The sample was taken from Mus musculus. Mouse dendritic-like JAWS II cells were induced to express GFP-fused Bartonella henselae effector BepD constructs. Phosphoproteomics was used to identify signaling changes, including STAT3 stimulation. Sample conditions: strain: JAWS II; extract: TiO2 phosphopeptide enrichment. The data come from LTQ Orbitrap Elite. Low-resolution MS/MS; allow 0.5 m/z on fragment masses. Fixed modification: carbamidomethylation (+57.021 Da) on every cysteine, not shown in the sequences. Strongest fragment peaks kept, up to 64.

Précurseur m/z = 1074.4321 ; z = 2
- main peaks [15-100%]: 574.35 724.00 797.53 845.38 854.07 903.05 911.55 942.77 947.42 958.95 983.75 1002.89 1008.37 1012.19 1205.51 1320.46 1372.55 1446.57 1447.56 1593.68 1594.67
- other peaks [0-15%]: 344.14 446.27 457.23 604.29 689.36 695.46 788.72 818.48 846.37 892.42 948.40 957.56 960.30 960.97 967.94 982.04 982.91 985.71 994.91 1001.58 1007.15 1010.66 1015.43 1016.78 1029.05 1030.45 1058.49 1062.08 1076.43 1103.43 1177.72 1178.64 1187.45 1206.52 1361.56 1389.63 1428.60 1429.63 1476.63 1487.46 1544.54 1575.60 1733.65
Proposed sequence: DIDLFGS[Phospho]DEEEEDKEAAR, almost certain, 99%
PTMs: phosphorylation on S7; Calculated monoisotopic mass: 2146.8580 Da; Mass error: -3.9 ppm; Intensity explained: 67%; Bond coverage: 13 of 17; Species: Mus musculus; Precursor neutral mass: 2146.850 Da
Assigned peaks: 854.07 is y15-H3PO4(2+), 1446.57 is y13-H3PO4, 797.53 is y14-H3PO4(2+), 911.55 is y16-H3PO4(2+), 1205.51 is y10, 1447.56 is y13-H3PO4 isotope, 903.05 is y15(2+) or b16-H3PO4(2+), 1593.68 is y14-H3PO4, 724.00 is y13-H3PO4(2+), 574.35 is y5, 1320.46 is y11, 947.42 is y8, 1594.67 is y14-H3PO4 isotope, 845.38 is b8-H3PO4, 689.36 is y6, 818.48 is y7, 344.14 is b3, 1206.52 is y10 isotope, 1058.49 is y9-H2O, 1187.45 is y10-H2O, 1389.63 is y12-H3PO4, 604.29 is b5, 846.37 is b8-H3PO4 isotope, 1361.56 is b12-H3PO4, 446.27 is y4, 695.46 is y12-H3PO4(2+), 457.23 is b4, 948.40 is y8 isotope, 1476.63 is b13-H3PO4, 1733.65 is b15-H3PO4, 1076.43 is y9, 960.30 is y16(2+), 967.94 is y17-H3PO4(2+), 1103.43 is b10-H3PO4, 1544.54 is y13, 1487.46 is y12